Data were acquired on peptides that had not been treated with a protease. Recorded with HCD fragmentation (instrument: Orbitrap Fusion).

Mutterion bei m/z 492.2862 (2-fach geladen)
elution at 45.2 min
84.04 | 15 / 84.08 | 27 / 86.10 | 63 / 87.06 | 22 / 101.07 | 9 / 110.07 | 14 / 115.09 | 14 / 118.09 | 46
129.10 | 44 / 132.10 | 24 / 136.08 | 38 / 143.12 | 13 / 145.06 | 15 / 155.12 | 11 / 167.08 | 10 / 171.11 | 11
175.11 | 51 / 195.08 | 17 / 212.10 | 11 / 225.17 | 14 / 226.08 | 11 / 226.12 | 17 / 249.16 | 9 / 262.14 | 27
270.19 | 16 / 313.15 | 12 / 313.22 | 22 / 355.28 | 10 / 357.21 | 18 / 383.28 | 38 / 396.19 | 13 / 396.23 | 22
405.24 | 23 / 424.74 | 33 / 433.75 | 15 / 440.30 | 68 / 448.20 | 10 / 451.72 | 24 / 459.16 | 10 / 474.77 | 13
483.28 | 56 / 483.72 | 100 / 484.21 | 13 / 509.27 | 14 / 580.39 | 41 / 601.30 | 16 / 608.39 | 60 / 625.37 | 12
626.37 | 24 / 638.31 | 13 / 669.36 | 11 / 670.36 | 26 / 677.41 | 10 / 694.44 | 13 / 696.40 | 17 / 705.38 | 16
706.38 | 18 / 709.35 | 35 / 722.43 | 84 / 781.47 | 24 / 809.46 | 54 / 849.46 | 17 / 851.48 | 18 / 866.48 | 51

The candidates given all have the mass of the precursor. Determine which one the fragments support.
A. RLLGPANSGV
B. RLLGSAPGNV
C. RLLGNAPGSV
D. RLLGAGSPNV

Answer A: RLLGPANSGV. Ion types: b and y; matched: 13 for A, 7 for B, 10 for C and 7 for D.

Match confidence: almost certain
Assignments: y1 at 118.09, y2 at 175.11, y3 at 262.14, y7 at 601.30, b2 at 270.19, b3 at 383.28, b4 at 440.30, b6 at 608.39, b7 at 722.43, b8 at 809.46, b8 2+ at 405.24, b9 at 866.48, b9 2+ at 433.75, b8-H2O 2+ at 396.23, b9-NH3 at 849.46, b9-H2O 2+ at 424.74, a3 at 355.28, a6 at 580.39, a7 at 694.44, a8 at 781.47, prec-H2O 2+ at 483.28, LG-CO internal at 143.12, SG internal at 145.06, LG internal at 171.11, GPA internal at 226.12, imm(L/I) at 86.10, imm(N) at 87.06
Probable second peptide in the scan: KIAPNTPQL (2+), giving y1 at 132.10, b3 at 313.22, y3 at 357.21, b6 at 625.37, y6 at 669.36